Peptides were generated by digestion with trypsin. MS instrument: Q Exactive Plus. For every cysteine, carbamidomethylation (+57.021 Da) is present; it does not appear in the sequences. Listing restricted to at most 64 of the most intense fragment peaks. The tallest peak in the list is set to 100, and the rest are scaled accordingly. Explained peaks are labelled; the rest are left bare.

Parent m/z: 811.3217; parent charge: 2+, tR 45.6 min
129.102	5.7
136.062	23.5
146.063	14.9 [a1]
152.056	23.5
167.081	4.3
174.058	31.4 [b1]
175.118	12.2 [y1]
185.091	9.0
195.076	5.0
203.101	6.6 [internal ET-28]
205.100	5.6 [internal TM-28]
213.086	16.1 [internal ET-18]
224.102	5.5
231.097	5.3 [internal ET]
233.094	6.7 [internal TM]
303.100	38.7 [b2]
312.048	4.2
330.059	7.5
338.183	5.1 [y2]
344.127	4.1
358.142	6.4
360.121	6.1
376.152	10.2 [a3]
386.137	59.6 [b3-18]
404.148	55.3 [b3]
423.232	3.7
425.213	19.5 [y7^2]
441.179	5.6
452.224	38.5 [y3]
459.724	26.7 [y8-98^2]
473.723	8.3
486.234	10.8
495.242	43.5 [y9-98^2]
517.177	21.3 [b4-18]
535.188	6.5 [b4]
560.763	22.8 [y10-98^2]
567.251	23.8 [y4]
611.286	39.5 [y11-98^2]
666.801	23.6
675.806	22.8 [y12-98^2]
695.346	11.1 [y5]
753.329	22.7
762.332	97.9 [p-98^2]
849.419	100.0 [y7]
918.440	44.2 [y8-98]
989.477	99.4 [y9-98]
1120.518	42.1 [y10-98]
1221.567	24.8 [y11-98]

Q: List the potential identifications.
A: (+42.01)-METMAS(+79.97)PGKDNYR
P(correct): 99%
Also possible: none close

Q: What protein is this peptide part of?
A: Importin subunit alpha-7 (KPNA6, O60684), residues 1 to 13.